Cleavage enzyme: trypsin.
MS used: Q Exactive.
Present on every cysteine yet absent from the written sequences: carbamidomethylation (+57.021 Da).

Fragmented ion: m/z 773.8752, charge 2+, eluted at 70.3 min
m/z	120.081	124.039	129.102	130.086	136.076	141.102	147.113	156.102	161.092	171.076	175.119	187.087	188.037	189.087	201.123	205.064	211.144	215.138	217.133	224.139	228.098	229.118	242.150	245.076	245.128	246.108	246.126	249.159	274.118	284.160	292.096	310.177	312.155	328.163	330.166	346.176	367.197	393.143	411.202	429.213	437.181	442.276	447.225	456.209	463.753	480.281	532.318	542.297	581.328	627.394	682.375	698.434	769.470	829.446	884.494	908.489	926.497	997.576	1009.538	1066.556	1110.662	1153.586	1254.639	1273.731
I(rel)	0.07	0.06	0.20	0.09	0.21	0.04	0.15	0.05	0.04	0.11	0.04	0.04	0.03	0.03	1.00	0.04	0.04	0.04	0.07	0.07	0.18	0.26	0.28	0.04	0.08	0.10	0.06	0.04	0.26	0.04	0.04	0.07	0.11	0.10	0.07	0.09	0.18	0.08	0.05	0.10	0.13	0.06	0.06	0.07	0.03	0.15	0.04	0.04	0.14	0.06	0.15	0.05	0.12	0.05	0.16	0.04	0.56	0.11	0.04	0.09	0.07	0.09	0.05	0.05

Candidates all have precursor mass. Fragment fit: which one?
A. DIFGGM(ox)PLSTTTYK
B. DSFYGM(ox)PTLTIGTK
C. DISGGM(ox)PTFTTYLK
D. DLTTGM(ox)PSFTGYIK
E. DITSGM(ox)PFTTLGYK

E: DITSGM(ox)PFTTLGYK. The number of matched b and y ions is 3 for A, 1 for B, 2 for C, 5 for D and 11 for E.

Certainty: 99%
Peaks accounted for:
immonium F 120.081
y1-H2O 129.102
y1-NH3 130.086
immonium Y 136.076
y1 147.113
int. TS-CO 161.092
int. TS-H2O 171.076
int. TS 189.087
a2 201.123
int. GM(ox) 205.064
int. IT 215.138
int. PF-CO 217.133
int. TSG-H2O 228.098
b2 229.118
int. PF 245.128
int. TSG 246.108
int. SGM(ox) 292.096
y2 310.177
b3-H2O 312.155
int. PFT-H2O 328.163
b3 330.166
int. PFT 346.176
y3 367.197
int. TSGM(ox) 393.143
int. PFTT 447.225
b5-H2O 456.209
y8 2+ 463.753
y4 480.281
y5 581.328
y6 682.375
y7 829.446
y8-H2O 908.489
y8 926.497
y9-CH4SO 1009.538
y10-CH4SO 1066.556
y11-CH4SO 1153.586
y12-CH4SO 1254.639
Looks chimeric with: SWYLIDAAGKPLGR, 2+, precursor 773.92. Ions: y1 175.119, b2 274.118, b3 437.181, y4 442.276, y6 627.394, y7 698.434, y8 769.470, y9 884.494, y10 997.576, y11 1110.662, y12 1273.731